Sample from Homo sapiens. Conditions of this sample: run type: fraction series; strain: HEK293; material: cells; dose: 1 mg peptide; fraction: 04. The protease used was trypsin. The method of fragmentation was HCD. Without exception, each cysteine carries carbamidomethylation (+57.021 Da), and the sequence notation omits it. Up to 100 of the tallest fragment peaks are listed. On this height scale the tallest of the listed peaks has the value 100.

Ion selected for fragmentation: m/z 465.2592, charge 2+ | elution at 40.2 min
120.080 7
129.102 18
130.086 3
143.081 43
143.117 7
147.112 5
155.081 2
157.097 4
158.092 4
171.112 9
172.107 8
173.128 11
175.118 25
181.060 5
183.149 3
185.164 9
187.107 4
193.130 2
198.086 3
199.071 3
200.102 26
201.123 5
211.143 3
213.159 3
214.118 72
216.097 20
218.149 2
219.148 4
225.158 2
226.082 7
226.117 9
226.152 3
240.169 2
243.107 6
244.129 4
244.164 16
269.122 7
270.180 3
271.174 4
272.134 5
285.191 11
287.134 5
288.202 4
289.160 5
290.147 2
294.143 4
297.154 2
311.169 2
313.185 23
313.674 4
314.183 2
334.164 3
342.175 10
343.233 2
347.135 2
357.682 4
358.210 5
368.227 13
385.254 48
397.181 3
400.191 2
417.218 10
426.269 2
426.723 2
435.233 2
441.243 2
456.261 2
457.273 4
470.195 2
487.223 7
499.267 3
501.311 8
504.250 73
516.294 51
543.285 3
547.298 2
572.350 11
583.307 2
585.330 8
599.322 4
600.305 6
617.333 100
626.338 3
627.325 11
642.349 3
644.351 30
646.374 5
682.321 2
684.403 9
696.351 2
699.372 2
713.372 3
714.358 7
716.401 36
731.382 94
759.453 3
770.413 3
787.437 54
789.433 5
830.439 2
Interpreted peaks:
y(1) +R: 175.118
y(2) +N: 289.160
y(3) +Q: 417.218
y(4) +S: 504.250
y(5) +L: 617.333
y(6) +V: 716.401
y(7) +A: 787.437
b(1) +[+43.0058]-V: 143.081
b(2) +A: 214.118
b(3) +V: 313.185
b(4) +L: 426.269
y(1)-NH3: 158.092
y(2)-NH3: 272.134
y(3)-NH3: 400.191
y(4)-NH3: 487.223
y(5)-H2O: 599.322
y(5)-NH3: 600.305
y(6)-NH3: 699.372
y(7)-NH3: 770.413
a(3): 285.191
int. AV-CO: 143.117
int. AV: 171.112
int. LS-CO: 173.128
int. VL-CO: 185.164
int. SQ-H2O: 198.086
int. LS: 201.123
int. VL: 213.159
int. SQ: 216.097
int. QN: 243.107
Shortlist:
* [+43.0058]-VAVLSQNR (0.99)
Modified residues: carbamylation on the N-terminus; Formula: C38H68N14O13; Calculated mass: 928.5090 Da; Mass error: -5.6 ppm; Explained intensity: 50%; Bonds covered: 7 of 7; Protein: Acetyl-CoA acetyltransferase, cytosolic (ACAT2, Q9BWD1); Species: Homo sapiens; Observed mass: 928.504 Da